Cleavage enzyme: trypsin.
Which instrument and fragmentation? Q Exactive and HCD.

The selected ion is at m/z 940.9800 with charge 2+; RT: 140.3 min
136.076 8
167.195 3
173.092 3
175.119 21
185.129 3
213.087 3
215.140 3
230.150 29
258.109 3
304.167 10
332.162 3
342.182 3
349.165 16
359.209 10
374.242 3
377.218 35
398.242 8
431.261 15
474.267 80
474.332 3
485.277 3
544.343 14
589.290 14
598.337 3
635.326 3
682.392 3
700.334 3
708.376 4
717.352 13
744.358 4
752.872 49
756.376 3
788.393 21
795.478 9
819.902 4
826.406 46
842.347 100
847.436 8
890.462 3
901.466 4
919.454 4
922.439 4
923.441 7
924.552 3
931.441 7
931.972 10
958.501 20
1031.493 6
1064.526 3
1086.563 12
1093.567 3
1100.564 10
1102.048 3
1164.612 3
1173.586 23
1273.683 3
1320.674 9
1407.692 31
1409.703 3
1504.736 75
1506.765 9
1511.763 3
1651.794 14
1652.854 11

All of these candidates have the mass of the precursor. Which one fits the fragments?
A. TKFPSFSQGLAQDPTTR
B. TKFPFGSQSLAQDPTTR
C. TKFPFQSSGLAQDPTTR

It is A, TKFPSFSQGLAQDPTTR. Counting the matched b and y ions gives 21 for A, 16 for B and 17 for C.

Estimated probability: 99%
Peaks accounted for: [(175.119, "y1"), (589.290, "y5"), (717.352, "y6"), (788.393, "y7"), (901.466, "y8"), (958.501, "y9"), (1086.563, "y10"), (1173.586, "y11"), (1320.674, "y12"), (1651.794, "y15"), (826.406, "y15²⁺"), (890.462, "y16²⁺"), (230.150, "b2"), (377.218, "b3"), (474.267, "b4"), (708.376, "b6"), (1093.567, "b10"), (1164.612, "b11"), (1407.692, "b13"), (1504.736, "b14"), (752.872, "b14²⁺"), (700.334, "y6-NH3"), (359.209, "b3-H2O"), (744.358, "b14-NH3²⁺"), (931.972, "precursor-H2O²⁺"), (185.129, "int LA"), (213.087, "int DP"), (332.162, "int FPS")]